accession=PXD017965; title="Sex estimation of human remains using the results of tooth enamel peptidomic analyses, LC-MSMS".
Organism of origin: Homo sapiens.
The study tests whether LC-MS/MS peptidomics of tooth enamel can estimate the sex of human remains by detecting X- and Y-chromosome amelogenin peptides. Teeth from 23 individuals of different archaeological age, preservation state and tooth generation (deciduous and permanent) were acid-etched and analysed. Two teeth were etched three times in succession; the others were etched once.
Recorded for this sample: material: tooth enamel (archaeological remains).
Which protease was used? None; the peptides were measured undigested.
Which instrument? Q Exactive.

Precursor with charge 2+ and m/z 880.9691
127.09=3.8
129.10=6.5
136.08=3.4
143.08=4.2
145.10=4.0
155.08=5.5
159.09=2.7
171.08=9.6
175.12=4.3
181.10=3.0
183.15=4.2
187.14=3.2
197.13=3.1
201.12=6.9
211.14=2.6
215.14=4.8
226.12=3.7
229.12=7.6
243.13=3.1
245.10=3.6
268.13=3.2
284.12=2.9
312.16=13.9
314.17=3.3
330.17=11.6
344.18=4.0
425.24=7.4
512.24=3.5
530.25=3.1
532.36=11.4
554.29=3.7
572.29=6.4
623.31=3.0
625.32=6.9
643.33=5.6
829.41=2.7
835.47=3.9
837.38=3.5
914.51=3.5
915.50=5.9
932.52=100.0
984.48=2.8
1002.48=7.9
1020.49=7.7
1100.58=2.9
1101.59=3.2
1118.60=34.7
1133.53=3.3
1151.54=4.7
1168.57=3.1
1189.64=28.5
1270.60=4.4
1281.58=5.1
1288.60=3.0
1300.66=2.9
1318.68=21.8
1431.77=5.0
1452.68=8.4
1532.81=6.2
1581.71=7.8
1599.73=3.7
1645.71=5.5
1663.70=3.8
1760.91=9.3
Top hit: DLTLEAWPSTDKTKR
Estimated probability: 0.90
Monoisotopic mass: 1759.9105 Da | Intensity explained: 70% | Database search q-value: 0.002 | From protein: Amelogenin, X isoform (AMELX, Q99217) | Protein's organism: Homo sapiens | Observed mass: 1759.924 Da
Fragment annotation: y1 +R 175.12, y4 +KTK 532.36, y7 +STD 835.47, y8 +P 932.52, y9 +W 1118.60, y10 +A 1189.64, y11 +E 1318.68, y12 +L 1431.77, y13 +T 1532.81, b2 +DL 229.12, b3 +T 330.17, b5 +LE 572.29, b6 +A 643.33, b7 +W 829.41, y8-H2O 914.51, y8-NH3 915.50, y9-H2O 1100.58, y11-H2O 1300.66, b3-H2O 312.16, b4-H2O 425.24, b5-H2O 554.29, b6-H2O 625.32, a2 201.12, prec 1760.91, int. LT-CO 187.14, int. LT-H2O 197.13, int. LT 215.14, int. LE 243.13, int. LEA 314.17, int. TLE 344.18, immonium W 159.09, y9-H2O isotope 1101.59